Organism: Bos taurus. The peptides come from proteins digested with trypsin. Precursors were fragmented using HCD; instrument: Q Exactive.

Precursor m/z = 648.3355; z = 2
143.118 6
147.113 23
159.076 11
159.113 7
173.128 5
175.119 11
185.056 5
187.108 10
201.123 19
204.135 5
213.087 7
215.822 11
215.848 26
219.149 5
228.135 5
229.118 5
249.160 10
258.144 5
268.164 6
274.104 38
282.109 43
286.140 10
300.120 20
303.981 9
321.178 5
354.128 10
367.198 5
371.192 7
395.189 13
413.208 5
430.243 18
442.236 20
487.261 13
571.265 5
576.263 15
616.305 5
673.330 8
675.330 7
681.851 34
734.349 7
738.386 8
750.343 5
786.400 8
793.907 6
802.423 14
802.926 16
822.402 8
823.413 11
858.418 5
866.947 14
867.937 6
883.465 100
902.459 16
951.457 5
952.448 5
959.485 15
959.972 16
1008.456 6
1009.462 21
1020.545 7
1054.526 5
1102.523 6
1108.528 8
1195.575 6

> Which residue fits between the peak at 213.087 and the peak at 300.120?
The step is 87.033; serine (S) has residue mass 87.032 and matches it.

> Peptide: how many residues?
A total of 12 residues.

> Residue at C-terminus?
Arginine, R.

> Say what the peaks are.
y8 883.465
b3-18 282.109
b3 300.120
y8^2 442.236
b4-18 395.189
y4 487.261
y1 175.119
y7 786.400
b2 213.087
internal LPG 268.164
b4 413.208
y5 616.305

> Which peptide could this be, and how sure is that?
#1 DPSLPGLEPSQR (99%)

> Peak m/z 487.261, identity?
The ion at m/z 487.261 is y4, corresponding to the last 4 residues (PSQR), charge 1+.